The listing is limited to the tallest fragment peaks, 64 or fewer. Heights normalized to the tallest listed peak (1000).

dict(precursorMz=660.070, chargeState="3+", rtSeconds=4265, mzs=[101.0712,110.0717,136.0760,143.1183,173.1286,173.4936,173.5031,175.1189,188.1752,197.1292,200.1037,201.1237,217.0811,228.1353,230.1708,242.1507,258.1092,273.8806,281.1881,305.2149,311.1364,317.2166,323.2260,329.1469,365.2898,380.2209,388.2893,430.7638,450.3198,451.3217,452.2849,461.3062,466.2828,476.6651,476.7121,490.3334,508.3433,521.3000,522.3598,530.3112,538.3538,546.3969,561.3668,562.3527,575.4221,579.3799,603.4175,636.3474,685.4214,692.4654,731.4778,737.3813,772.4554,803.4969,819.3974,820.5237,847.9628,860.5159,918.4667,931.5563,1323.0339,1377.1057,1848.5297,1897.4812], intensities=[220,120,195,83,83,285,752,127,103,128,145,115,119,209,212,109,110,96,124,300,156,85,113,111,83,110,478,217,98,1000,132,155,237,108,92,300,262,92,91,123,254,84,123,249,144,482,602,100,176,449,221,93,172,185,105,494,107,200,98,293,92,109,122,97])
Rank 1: K[TMTpro]GIQEAQVQLQK[TMTpro] [secure]
Mods: a TMTpro tag on K1 and a TMTpro tag on K12
Chemical formula: C75[13C]14H154N20[15N]4O25
Monoisotopic mass: 1977.1868 Da
Bond coverage: 10 of 11
Protein: Pyridoxal-dependent decarboxylase domain-containing protein 1 (Pdxdc1, Q99K01)
Measured neutral mass: 1977.188 Da
Matched peaks: 101.0712 [Imm-Q] | 200.1037 [int. AQ] | 228.1353 [int. QV] | 242.1507 [int. IQ] | 258.1092 [int. QE] | 305.2149 [cleaved tag] | 311.1364 [int. QEA-H2O] | 329.1469 [int. QEA] | 430.7638 [b5++] | 451.3217 [y1] | 466.2828 [b6++] | 490.3334 [b2] | 530.3112 [b7++] | 561.3668 [y2-H2O] | 562.3527 [y2-NH3] | 575.4221 [a3] | 579.3799 [y2] | 603.4175 [b3] | 692.4654 [y3] | 731.4778 [b4] | 803.4969 [y4-NH3] | 820.5237 [y4] | 860.5159 [b5] | 931.5563 [b6]

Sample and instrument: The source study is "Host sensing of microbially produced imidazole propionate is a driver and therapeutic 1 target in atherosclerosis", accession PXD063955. Biological source: Mus musculus. Digestion protease: trypsin. Mass spectrometer: Orbitrap Fusion. Fragmentation method: HCD.